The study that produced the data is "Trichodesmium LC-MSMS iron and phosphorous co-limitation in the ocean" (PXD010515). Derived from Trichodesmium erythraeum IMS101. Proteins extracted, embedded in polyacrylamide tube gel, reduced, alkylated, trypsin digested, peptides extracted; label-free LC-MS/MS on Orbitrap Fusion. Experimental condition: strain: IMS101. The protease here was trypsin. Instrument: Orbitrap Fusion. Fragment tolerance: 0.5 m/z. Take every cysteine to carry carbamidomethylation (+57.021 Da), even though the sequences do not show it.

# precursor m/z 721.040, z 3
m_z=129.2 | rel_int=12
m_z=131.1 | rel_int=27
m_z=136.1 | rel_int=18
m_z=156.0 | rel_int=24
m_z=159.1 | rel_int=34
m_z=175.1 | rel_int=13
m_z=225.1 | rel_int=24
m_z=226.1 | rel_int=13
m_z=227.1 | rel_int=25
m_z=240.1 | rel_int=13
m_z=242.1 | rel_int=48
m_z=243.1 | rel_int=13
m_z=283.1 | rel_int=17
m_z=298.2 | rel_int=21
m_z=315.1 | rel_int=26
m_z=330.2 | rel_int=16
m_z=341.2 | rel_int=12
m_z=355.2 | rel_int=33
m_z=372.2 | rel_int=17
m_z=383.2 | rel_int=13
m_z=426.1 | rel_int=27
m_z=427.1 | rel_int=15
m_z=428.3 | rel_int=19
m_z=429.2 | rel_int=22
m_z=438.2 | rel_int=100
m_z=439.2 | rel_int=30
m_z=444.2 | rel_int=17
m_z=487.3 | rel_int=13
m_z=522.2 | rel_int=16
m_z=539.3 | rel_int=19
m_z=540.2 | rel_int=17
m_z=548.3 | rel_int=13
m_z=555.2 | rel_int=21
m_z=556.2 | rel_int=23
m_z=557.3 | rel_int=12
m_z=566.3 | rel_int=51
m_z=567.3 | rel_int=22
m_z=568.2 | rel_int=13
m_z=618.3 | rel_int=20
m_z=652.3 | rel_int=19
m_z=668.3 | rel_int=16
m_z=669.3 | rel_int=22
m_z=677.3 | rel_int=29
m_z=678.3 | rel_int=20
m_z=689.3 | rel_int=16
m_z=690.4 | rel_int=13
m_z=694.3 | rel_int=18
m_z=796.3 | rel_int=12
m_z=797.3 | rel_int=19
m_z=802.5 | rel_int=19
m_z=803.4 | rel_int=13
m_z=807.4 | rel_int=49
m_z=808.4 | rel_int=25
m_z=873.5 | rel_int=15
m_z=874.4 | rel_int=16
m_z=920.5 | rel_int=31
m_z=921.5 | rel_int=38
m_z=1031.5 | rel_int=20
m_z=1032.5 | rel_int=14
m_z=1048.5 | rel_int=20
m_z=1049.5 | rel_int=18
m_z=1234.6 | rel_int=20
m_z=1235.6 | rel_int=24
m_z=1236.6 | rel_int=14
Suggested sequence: IQENAEELWQLIQKPNAH
Chance of being right: 0.99
Modified residues: none
Calculated mass: 2160.0964 Da
Explained intensity: 49%
Protein: Ferredoxin--NADP reductase (Tery_3658, Q10YF4)
Residues: 342-359
Species: Trichodesmium erythraeum
Peptide ends: one end was not made by the enzyme
Order not fixed by the main ion series: I1-Q2, E3-A5, E6-L8
Labelled peaks:
ion	m/z
y1	156.0
imm W	159.1
b2-NH3	225.1
y2	227.1
b2	242.1
y3	341.2
y4	438.2
y4 isotope	439.2
b5-NH3	539.3
y5-H2O or b9-H2O 2+	548.3
b5	556.2
y5	566.3
y5 isotope	567.3
y10 2+	618.3
b6-NH3	668.3
y6	694.3
b7-H2O	796.3
b7-NH3	797.3
y7	807.4
y7 isotope	808.4
y8	920.5
y9-NH3	1031.5
y9-NH3 isotope	1032.5
y9	1048.5
y10	1234.6